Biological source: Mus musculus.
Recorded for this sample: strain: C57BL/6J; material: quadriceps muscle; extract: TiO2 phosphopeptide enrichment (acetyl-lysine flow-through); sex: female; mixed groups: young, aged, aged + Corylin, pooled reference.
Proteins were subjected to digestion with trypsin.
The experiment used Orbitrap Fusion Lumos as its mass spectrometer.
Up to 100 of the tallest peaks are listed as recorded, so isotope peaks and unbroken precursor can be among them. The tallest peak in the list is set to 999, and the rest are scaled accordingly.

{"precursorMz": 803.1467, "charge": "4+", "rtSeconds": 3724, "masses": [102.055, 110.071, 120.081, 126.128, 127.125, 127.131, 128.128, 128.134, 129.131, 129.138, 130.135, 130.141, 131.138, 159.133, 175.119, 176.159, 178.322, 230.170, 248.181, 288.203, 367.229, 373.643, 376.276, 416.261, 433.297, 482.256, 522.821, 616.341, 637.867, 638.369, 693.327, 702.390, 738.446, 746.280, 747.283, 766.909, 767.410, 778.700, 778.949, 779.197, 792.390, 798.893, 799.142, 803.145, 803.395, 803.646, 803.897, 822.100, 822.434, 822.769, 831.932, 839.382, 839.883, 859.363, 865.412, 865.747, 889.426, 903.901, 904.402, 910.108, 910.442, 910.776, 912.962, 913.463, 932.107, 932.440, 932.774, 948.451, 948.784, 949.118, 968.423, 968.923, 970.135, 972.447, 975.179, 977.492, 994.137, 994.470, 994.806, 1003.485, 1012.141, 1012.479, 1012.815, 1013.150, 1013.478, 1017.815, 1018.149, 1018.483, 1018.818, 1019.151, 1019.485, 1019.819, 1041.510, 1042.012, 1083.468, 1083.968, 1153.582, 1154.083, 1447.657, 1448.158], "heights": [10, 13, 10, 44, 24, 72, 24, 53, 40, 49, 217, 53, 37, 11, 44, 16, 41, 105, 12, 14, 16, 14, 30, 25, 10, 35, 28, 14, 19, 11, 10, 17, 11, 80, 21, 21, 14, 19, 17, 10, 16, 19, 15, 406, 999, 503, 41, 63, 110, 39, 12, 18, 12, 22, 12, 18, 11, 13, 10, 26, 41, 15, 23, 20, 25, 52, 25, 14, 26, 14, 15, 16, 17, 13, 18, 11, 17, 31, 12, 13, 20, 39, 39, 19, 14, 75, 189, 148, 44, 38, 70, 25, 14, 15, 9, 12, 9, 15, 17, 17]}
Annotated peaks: y1 +R (175.119), y3 +LQ (416.261), y5 +AE (616.341), y7 2+ +AK(tmt) (522.821), y9 2+ +TE (637.867), y10 2+ +E (702.390), y11 2+ +E (766.909), y13 2+ +YE (912.962), y15 2+ +EQ (1041.510), y18 3+ +LLR (822.100), y20 3+ +C(mmts)D (910.108), y21 3+ +D (948.451), b1 +(tmt)-H (367.229), b2 +D (482.256), b4 +C(mmts)D (746.280), b4 2+ (373.643), b5 +L (859.363), b6 +L (972.447), b9 2+ +REQ (693.327), b11 2+ +YE (839.382), b12 2+ +E (903.901), b13 2+ +E (968.423), b15 2+ +TE (1083.468), b17 3+ +AK(tmt) (865.412), b19 3+ +AE (932.107), precursor-NH3 4+ (798.893), precursor 4+ (803.145), E immonium (102.055), H immonium (110.071), intact tag (230.170), tag reporter (126.128), tag reporter (127.125), tag reporter (127.131), tag reporter (128.128), tag reporter (128.134), tag reporter (129.131), tag reporter (129.138), tag reporter (130.135), tag reporter (130.141), tag reporter (131.138), y9 2+ isotope (638.369), b4 isotope (747.283), y11 2+ isotope (767.410), precursor-NH3 4+ isotope (799.142), precursor 4+ isotope (803.395), precursor 4+ 2nd isotope (803.646), precursor 4+ 3rd isotope (803.897), y18 3+ isotope (822.434), y18 3+ 2nd isotope (822.769), b11 2+ isotope (839.883), b17 3+ isotope (865.747), b12 2+ isotope (904.402), y20 3+ isotope (910.442), y20 3+ 2nd isotope (910.776), y13 2+ isotope (913.463), b19 3+ isotope (932.440), b19 3+ 2nd isotope (932.774), y21 3+ isotope (948.784), y21 3+ 2nd isotope (949.118), b13 2+ isotope (968.923), y15 2+ isotope (1042.012), b15 2+ isotope (1083.968)
Top candidate: (tmt)-HDC(mmts)DLLREQYEEETEAK(tmt)AELQR (high, 99%)
Error: +1.3 ppm | Matched intensity: 77% | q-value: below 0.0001 | Species: Mus musculus | Order taken from the database: C3-D4, E8-Q9, Y10-E11, T14-E15, A16-K17, A18-E19, L20-Q21